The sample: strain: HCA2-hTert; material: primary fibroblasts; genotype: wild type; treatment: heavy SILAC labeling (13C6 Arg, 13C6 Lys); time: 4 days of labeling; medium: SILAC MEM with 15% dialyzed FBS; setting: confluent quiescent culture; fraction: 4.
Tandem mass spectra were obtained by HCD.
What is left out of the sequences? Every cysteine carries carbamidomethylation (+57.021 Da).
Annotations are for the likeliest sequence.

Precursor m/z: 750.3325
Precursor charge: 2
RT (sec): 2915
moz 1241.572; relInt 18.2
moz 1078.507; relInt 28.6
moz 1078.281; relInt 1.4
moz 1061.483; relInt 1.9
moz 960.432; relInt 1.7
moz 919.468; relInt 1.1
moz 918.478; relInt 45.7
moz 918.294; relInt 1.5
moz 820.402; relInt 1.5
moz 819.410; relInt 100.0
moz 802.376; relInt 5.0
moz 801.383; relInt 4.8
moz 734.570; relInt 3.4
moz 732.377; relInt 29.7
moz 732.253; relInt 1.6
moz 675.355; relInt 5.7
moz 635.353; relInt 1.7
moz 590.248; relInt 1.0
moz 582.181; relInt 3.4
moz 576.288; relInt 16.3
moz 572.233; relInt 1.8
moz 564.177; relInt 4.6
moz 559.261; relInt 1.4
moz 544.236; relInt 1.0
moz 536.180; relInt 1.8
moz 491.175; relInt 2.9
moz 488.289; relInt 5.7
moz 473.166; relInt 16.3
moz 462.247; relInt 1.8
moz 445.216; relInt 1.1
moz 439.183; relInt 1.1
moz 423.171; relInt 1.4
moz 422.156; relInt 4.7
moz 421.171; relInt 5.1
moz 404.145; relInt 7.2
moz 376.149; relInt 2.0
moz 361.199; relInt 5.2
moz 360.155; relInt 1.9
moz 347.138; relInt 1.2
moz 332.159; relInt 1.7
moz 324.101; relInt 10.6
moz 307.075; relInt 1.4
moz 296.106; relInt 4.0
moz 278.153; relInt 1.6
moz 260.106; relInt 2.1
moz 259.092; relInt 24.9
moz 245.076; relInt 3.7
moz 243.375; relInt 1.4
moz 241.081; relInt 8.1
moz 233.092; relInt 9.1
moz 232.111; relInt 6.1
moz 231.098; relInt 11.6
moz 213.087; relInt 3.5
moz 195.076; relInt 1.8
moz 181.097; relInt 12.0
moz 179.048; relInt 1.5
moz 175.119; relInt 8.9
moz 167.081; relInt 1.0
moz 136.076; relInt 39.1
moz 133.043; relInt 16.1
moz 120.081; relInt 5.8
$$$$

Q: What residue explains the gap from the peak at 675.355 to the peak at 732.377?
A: Taking the difference yields 57.022, in agreement with glycine (G), residue mass 57.021.

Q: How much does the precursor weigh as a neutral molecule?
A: 1498.650 Da, i.e. (m/z − 1.00728) × 2.

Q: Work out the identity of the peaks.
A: 175.119: y1 | 361.199: y2 | 462.247: y3 | 576.288: y4 | 675.355: y5 | 732.377: y6 | 819.410: y7 | 918.478: y8 | 1078.507: y9 | 1241.572: y10 | 259.092: b2 | 422.156: b3 | 582.181: b4 | 445.216: y3-NH3 | 559.261: y4-NH3 | 802.376: y7-NH3 | 1061.483: y9-NH3 | 241.081: b2-H2O | 404.145: b3-H2O | 564.177: b4-H2O | 231.098: a2 | 232.111: internal CV-CO | 260.106: internal CV | 296.106: internal YC-CO | 324.101: internal YC | 347.138: internal CVS | 423.171: internal YCV | 133.043: immonium C(cam) | 136.076: immonium Y

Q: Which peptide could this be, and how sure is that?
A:
#1 EEYCVSGVNTWR [very high, 99%]

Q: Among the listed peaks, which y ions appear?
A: y1, y2, y3, y4, y5, y6, y7, y8, y9 and y10.